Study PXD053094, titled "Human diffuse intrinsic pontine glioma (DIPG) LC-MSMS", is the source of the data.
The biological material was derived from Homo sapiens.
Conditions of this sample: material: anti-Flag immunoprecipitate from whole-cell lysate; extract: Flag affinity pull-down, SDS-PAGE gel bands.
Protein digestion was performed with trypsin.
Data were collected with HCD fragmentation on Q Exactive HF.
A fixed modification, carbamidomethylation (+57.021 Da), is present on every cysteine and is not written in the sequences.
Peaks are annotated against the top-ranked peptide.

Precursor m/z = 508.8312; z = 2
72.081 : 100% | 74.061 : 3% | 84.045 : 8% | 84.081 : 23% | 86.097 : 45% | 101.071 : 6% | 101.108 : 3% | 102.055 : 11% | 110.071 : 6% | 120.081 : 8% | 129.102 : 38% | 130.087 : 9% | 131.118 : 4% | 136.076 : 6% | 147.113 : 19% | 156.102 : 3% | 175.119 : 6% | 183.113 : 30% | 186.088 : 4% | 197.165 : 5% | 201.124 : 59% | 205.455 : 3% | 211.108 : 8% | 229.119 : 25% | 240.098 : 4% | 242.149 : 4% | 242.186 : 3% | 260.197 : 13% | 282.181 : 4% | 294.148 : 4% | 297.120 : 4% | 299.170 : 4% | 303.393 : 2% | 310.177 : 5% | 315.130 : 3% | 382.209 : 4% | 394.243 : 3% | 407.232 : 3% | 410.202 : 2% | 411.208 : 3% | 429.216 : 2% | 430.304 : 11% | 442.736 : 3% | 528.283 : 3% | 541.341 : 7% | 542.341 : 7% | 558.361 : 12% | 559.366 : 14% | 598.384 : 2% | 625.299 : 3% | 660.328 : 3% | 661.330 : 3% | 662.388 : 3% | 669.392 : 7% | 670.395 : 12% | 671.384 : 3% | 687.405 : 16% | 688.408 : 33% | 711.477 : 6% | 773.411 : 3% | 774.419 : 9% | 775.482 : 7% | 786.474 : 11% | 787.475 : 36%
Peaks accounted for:
  147.113 y1 +K
  294.148 y2 +M[Oxidation]
  407.232 y3 +I
  662.388 y6 +AAI
  775.482 y7 +L
  242.186 b2 +KI
  129.102 y1-H2O
  130.087 y1-NH3
  711.477 y7-CH4SO
  101.108 a1
  84.081 imm. K-NH3
  86.097 imm. L/I
Interpretation: KILAAIIM[Oxidation]K
Match confidence: fairly confident
Mass error: +1.4 ppm
Bond coverage: 5 of 8
From protein: Double-stranded RNA-specific adenosine deaminase (ADAR, P55265)
Residues: 867-875
Taxon: Homo sapiens